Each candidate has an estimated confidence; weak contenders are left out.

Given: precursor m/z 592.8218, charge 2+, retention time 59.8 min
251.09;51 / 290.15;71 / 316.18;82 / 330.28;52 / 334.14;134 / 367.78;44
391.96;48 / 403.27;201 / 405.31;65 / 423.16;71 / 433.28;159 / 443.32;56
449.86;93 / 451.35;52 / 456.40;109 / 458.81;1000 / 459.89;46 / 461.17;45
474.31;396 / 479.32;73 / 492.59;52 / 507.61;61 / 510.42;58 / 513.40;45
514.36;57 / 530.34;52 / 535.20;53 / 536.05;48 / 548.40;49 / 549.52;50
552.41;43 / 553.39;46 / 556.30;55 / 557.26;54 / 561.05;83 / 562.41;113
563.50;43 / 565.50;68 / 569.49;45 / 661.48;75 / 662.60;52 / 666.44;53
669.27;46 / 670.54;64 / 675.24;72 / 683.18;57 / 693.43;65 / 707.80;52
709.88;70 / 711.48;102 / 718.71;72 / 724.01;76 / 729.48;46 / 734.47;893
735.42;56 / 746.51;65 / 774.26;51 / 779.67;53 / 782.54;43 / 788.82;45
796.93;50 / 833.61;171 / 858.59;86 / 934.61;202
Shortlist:
  YSTVFLALDR (confident, 98%)
Elemental formula: C55H85N13O16
Precursor mass error: +4.5 ppm
Share of listed intensity explained: 57%
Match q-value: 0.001
Precursor neutral mass: 1183.629 Da
Order not shown by the fragments: Y1-S2, F5-L6, D9-R10
Identified fragments:
458.81	y8-H2O²⁺
734.47	y6
474.31	y4
934.61	y8
403.27	y3
833.61	y7
433.28	b4-H2O
334.14	b3-H2O
456.40	y4-H2O
711.48	b6
290.15	y2
693.43	b6-H2O
735.42	y6 M+1
451.35	b4
251.09	b2
782.54	b7

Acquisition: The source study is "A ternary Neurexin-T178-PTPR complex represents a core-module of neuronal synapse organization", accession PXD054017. The study covers Mus musculus and Rattus norvegicus. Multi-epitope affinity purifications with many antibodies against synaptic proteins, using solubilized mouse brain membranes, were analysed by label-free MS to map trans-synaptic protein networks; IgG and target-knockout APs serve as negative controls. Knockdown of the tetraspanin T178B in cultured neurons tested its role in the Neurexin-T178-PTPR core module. Protein digestion was performed with trypsin. Peptides were fragmented with CID. Fragment m/z values are accurate only to about 0.5.